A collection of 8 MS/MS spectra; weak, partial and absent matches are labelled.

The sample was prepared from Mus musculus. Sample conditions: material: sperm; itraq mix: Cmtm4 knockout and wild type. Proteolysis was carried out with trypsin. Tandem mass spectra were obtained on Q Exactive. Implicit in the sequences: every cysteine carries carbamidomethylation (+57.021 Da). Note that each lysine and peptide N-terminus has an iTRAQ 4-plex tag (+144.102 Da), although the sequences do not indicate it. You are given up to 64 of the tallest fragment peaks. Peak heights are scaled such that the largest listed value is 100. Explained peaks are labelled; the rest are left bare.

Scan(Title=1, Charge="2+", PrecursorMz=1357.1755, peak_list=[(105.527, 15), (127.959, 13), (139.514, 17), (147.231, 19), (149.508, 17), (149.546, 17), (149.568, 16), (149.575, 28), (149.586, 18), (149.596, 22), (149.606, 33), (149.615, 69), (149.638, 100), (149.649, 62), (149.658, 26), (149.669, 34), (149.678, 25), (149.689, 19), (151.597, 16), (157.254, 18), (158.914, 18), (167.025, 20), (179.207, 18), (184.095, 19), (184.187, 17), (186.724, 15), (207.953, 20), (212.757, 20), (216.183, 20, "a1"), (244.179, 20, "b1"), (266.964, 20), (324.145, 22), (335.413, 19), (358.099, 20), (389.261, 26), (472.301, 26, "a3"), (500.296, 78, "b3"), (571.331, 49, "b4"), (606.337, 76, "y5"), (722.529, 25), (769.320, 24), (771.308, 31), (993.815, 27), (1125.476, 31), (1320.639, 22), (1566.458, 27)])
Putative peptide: VQQAPIEEHWIIECNDGVFQR at M+1
Confidence in the match: about even
Other candidates: none found

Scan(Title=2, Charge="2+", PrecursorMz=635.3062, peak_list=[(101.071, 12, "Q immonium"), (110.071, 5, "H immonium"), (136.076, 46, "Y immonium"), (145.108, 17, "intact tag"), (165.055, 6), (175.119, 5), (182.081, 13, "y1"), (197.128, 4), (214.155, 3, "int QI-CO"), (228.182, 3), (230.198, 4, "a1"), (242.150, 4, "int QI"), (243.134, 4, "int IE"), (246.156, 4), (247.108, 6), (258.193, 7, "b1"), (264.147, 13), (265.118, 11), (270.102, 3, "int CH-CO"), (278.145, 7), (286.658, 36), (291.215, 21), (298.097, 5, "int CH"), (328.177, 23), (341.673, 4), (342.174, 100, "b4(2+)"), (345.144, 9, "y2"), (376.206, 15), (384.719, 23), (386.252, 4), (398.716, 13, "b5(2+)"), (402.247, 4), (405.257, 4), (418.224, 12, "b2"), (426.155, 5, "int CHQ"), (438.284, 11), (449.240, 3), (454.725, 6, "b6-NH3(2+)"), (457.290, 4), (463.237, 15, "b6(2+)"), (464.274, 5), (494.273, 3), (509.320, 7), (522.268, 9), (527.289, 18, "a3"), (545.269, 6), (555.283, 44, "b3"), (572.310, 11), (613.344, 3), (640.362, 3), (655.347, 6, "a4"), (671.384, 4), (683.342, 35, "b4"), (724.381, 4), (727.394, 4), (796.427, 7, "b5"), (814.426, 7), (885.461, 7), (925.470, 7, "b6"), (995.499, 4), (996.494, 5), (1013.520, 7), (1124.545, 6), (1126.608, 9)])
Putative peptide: ICHQIEYY
Confidence in the match: almost certain
Other candidates: none found

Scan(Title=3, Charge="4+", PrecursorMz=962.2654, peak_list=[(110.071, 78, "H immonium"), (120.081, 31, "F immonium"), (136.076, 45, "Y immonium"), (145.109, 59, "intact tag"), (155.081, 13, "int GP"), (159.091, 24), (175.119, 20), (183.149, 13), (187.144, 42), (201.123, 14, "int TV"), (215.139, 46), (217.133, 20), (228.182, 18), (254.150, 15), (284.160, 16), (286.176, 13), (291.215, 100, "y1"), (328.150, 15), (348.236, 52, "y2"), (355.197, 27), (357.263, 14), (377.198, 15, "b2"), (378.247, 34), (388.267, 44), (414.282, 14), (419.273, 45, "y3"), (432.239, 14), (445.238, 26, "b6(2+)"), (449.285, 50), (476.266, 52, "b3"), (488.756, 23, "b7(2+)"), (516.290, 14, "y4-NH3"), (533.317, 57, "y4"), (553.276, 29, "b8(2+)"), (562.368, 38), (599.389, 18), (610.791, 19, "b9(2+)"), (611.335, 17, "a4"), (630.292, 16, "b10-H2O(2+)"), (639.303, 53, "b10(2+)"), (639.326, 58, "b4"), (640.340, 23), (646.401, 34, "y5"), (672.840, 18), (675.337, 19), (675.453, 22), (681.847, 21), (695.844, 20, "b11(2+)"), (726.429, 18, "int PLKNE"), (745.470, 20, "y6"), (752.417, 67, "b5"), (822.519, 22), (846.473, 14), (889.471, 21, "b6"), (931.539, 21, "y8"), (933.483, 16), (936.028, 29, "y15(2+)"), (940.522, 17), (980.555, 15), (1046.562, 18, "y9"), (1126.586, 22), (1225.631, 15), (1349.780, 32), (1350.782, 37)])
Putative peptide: MTVYLHSEN[+0.9840]GILGLGPFPLKNEVDADVINAGK at M+1
Confidence in the match: highly likely
Other candidates: none found

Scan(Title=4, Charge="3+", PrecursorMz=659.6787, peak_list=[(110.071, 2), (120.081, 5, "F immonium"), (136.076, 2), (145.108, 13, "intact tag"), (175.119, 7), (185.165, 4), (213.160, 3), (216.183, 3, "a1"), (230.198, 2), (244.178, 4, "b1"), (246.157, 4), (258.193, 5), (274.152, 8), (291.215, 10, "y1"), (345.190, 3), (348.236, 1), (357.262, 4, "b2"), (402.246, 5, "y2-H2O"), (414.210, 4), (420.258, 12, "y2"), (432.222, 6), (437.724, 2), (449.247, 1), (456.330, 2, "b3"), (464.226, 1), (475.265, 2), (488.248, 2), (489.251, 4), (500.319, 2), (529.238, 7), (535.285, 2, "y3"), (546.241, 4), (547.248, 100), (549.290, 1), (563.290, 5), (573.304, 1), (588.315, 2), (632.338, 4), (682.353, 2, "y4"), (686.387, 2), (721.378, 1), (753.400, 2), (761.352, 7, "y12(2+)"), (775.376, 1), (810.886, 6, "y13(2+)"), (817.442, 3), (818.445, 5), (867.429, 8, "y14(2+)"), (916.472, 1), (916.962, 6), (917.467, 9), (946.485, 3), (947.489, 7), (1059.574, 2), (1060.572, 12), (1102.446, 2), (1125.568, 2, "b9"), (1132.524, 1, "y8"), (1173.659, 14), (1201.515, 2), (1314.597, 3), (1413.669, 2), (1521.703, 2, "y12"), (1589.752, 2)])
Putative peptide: VLVGANFEEVAFDEK + a sodium ion in place of a proton (+21.982 Da) (site open)
Confidence in the match: highly likely
Other candidates: none found

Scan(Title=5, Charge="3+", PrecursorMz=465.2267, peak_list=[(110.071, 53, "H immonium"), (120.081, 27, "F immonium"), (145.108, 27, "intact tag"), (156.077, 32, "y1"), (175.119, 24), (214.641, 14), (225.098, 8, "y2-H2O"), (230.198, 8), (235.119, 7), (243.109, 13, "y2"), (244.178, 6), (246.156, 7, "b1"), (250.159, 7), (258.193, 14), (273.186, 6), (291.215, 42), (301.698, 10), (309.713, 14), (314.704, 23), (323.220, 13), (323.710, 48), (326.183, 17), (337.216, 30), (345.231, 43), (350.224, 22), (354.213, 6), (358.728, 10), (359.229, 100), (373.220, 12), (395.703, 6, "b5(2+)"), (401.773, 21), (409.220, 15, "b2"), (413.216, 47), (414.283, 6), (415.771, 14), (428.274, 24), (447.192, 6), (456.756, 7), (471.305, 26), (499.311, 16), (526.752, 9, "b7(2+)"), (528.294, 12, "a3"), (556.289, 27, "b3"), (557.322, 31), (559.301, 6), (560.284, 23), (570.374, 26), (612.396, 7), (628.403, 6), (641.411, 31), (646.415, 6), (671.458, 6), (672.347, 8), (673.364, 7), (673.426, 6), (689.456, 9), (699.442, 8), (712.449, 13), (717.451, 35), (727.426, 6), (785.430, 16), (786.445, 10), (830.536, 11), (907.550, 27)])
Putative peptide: TYFPHFDVSH
Confidence in the match: highly likely
Other candidates: none found

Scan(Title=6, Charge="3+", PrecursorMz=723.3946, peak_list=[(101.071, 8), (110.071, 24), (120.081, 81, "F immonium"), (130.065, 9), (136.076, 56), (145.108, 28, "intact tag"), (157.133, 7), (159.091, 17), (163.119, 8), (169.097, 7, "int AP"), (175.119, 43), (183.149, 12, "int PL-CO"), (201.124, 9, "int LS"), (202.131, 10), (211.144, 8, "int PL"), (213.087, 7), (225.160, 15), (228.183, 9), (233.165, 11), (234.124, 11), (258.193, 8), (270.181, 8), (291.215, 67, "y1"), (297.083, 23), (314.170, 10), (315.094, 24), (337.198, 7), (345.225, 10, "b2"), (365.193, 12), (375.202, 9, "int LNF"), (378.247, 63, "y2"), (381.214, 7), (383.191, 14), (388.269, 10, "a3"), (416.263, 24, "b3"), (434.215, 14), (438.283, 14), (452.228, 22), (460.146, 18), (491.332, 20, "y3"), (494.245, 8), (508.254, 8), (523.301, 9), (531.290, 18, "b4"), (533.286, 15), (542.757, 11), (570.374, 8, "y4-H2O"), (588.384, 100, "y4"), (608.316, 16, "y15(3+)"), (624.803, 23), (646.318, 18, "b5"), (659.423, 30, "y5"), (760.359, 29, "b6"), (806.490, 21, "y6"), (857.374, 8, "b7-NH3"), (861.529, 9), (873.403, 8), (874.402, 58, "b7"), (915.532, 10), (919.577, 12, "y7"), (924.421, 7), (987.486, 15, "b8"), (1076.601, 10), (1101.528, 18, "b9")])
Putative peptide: SLADDNNLNFLFAPLSK at M+1
Confidence in the match: almost certain
Other candidates: none found

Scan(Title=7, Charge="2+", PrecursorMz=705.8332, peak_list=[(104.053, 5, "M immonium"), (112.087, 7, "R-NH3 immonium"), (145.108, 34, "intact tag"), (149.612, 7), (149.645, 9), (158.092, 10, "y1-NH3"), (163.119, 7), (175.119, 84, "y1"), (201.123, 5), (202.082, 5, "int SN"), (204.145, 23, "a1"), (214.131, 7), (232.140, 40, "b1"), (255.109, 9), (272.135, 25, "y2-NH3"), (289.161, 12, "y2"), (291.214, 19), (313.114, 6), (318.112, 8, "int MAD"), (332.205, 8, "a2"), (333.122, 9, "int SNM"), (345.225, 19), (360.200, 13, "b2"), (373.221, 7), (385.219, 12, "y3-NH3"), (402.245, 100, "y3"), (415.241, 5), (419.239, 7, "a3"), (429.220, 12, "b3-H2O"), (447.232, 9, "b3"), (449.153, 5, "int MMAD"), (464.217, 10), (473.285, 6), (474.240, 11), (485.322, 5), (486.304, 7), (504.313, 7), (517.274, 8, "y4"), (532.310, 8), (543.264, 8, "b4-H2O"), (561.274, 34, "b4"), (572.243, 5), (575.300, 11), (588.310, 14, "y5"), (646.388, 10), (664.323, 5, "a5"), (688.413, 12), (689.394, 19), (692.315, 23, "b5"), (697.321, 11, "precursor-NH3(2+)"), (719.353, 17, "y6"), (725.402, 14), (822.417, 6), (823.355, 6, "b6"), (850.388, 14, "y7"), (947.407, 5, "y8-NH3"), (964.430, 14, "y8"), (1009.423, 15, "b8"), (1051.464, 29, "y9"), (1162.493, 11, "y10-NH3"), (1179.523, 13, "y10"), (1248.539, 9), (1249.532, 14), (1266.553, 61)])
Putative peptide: SQSNMMADINR
Confidence in the match: almost certain
Other candidates: none found

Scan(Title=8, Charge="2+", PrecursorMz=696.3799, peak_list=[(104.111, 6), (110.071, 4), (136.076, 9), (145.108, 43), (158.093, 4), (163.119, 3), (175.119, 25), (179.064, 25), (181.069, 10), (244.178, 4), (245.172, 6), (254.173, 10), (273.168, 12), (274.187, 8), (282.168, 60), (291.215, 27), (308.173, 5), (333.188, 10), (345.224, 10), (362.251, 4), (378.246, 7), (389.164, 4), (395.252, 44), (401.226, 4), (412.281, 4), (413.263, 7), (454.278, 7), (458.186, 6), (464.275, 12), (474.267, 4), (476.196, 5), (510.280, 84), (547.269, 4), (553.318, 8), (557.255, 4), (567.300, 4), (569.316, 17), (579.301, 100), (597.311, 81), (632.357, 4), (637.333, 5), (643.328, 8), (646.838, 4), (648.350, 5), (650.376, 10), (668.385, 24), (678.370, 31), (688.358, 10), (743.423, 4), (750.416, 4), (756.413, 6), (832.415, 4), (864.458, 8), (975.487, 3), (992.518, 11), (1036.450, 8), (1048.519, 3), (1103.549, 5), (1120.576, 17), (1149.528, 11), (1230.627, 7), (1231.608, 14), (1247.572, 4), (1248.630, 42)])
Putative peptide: none found